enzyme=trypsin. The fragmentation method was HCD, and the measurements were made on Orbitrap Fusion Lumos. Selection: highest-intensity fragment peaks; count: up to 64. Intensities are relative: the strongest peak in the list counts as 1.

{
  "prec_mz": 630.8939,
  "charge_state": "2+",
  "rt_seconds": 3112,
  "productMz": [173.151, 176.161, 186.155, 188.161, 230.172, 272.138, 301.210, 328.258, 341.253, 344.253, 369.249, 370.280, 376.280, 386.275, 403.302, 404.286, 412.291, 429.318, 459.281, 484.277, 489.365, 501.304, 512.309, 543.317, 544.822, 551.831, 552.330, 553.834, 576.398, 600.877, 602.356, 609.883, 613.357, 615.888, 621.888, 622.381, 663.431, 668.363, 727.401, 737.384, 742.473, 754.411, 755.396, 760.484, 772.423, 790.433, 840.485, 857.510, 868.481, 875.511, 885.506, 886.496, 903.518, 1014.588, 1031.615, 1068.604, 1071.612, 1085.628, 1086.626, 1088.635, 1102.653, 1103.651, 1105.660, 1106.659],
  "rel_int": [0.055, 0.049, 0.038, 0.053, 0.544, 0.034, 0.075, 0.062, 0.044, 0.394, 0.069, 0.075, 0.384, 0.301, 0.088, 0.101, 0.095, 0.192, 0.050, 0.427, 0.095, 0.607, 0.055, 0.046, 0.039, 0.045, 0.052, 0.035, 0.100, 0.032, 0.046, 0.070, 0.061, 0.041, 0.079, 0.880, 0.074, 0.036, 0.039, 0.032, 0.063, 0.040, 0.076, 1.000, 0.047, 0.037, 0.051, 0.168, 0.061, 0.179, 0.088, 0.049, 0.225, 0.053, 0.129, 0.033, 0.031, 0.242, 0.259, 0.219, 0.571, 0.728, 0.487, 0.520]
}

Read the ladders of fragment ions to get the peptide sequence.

Taking the precursor at m/z 630.8939 with its charge of 2+, we get a neutral mass of 1259.773 Da.

For the y series, read from the C-terminus and start from water plus a proton (19.018):
y1 376.280: +357.262 = K(+229.16)
y2 489.365: +113.085 = L/I
y3 576.398: +87.033 = S
y4 663.431: +87.033 = S
y5 760.484: +97.053 = P
y6 875.511: +115.027 = D
MH+ - last y ion: 385.27 = R with the terminal +229.16

From a start of one proton (1.007), the b ions read from the N-terminal end:
b1 386.275: +385.268 = R with the terminal +229.16
b2 501.304: +115.029 = D
b ion 772.423: +271.119 = possibly D + R (order not shown)
b ion 885.506: +113.083 = L/I
Taking water and the last b ion from MH+ leaves 357.26 = K(+229.16)

The peptide comes out as [TMT6plex]-RDPSSIK[TMT6plex], calculated mass 1259.760 Da. The steps do not tell L from I, so the letters chosen there are not shown by the ladders.

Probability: 99%
Ions assigned: 376.280 y1 +K[TMT6plex] | 489.365 y2 +I | 576.398 y3 +S | 663.431 y4 +S | 760.484 y5 +P | 875.511 y6 +D | 386.275 b1 +[TMT6plex]-R | 501.304 b2 +D | 772.423 b5 +PSS | 885.506 b6 +I | 742.473 y5-H2O | 484.277 b2-NH3 | 668.363 b4-NH3 | 754.411 b5-H2O | 755.396 b5-NH3 | 868.481 b6-NH3 | 857.510 a6 | 621.888 parent-H2O 2+ | 622.381 parent-NH3 2+ | 230.172 tag ion